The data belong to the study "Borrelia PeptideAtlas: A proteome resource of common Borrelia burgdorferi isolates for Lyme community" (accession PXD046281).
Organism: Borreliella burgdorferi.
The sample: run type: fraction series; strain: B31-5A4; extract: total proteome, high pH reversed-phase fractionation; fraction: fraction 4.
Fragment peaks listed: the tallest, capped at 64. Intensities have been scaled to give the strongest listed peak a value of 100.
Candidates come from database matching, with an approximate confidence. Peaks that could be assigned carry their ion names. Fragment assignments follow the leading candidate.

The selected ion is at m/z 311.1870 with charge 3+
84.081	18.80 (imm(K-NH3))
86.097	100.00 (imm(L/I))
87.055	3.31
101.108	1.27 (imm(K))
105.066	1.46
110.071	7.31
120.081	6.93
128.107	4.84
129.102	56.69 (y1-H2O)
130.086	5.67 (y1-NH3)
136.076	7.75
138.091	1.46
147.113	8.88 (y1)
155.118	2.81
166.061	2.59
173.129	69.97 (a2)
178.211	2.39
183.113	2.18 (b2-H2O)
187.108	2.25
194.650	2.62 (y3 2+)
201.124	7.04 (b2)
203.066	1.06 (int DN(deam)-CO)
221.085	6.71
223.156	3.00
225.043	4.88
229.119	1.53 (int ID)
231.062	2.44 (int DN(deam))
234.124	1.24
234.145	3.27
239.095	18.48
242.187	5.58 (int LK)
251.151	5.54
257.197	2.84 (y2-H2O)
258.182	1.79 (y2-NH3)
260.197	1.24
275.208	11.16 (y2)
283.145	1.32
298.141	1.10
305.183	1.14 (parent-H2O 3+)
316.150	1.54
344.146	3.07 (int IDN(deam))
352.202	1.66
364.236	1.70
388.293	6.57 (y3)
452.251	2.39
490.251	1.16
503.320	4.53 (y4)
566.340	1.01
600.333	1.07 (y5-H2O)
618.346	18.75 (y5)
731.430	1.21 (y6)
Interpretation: SIIDN(deam)LKK
Chance of being right: 0.99
Modified residues: deamidation on N5; Chemical formula: C41H74N10O14; Calculated monoisotopic mass: 930.5386 Da; Intensity explained: 77%; Cleavages seen: 6 of 7; Order taken from the database: S1-I2